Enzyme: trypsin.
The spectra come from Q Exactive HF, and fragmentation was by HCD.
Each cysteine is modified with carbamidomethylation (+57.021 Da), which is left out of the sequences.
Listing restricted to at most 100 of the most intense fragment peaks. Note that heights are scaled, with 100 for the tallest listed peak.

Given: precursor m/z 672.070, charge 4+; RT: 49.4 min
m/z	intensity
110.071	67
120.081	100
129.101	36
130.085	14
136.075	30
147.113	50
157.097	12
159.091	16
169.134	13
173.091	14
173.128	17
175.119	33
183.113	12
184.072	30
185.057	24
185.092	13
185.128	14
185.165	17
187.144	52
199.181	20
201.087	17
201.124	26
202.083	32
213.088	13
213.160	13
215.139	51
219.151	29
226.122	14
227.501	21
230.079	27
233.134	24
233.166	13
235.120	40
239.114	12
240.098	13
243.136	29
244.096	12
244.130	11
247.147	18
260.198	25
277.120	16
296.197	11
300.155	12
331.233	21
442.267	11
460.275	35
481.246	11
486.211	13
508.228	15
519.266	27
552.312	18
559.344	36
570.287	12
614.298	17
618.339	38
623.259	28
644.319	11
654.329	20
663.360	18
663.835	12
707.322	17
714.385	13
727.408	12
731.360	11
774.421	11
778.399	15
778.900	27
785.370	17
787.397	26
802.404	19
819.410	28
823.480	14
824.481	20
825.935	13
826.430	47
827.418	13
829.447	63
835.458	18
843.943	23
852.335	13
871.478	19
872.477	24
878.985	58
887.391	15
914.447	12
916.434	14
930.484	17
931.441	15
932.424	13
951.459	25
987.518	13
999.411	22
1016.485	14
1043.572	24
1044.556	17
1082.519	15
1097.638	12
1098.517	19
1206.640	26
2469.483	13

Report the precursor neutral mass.
Taking the proton mass 1.00728 off the m/z and then multiplying by 4 gives 2684.251 Da.

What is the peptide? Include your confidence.
NDPHLCDFIETHYLNEQVEAIK (99%)

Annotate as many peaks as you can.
[(120.08, "imm(F)"), (110.07, "imm(H)"), (147.11, "y1"), (129.10, "y1-H2O"), (559.34, "y5"), (460.28, "y4"), (202.08, "a2"), (136.08, "imm(Y)"), (819.41, "y20+++"), (623.26, "int(PHLCD)"), (230.08, "b2"), (778.90, "y13-H2O++ 13C"), (787.40, "y13++"), (1206.64, "y10"), (260.20, "y2"), (1043.57, "y9"), (843.94, "y14++"), (999.41, "b8"), (331.23, "y3"), (930.48, "y8"), (778.40, "y13-H2O++"), (130.09, "y1-NH3"), (852.34, "b7"), (663.84, "y11-NH3++"), (300.16, "int(VEA)"), (442.27, "y4-H2O")]

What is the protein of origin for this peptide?
Ferritin heavy chain (FTH1, O46414), residues 126 to 147; it is shared, with other genes numbering 3.